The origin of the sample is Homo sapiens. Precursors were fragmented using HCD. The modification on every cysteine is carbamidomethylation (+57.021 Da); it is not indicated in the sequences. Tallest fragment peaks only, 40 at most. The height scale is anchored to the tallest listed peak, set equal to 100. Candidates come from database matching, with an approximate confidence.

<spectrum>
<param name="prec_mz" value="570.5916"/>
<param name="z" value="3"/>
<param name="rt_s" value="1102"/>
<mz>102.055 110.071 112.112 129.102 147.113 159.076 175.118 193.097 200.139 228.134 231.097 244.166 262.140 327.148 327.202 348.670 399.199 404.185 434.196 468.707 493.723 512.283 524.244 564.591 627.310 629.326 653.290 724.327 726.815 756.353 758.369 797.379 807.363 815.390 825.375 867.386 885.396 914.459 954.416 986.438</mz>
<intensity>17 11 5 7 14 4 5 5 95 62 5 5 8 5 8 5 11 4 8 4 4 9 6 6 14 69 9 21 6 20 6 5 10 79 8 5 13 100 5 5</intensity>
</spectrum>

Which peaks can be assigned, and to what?
ion	m/z
y1	147.113
y2	262.140
y3	399.199
y4	512.283
y5	627.310
y6	756.353
y7	885.396
y8	986.438
y8(2+)	493.723
y12(2+)	726.815
b2	159.076
b5	524.244
b6	653.290
b6(2+)	327.148
b7	724.327
b8	825.375
b9	954.416
y1-H2O	129.102
y7-H2O	867.386
y7-H2O(2+)	434.196
b8-H2O	807.363
b8-H2O(2+)	404.185
b9-H2O(2+)	468.707
a8	797.379
parent-H2O(3+)	564.591
Imm-E	102.055
Imm-H	110.071

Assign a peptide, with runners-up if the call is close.
TGVHEEATEEDIHDK
Reliability: 99%

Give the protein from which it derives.
RNA-binding protein 8A (RBM8A, Q9Y5S9), residues 78 to 92.